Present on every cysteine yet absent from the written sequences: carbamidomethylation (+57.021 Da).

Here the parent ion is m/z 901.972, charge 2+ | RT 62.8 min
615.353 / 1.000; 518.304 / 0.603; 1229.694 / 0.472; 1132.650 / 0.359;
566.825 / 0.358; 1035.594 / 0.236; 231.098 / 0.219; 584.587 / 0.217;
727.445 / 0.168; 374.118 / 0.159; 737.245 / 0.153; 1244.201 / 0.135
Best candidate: EDEISPPPPNPVVK(+72.02)GR, 40%; or other, 60%
Marked peaks: 374.12 -> b3, 518.30 -> y9++, 566.83 -> y10++, 615.35 -> y11++, 727.45 -> y6, 1035.59 -> y9, 1132.65 -> y10, 1229.69 -> y11

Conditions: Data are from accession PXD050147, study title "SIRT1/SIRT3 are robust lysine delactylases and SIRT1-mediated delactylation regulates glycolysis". organism=Homo sapiens. The sample: strain: HepG2; material: cells; health: hepatoblastoma; genotype: SIRT1 knockout; extract: lysine lactylation peptide enrichment (pan anti-Kla). The proteins were cleaved with trypsin. Spectra were acquired by HCD fragmentation; the instrument was Q Exactive HF.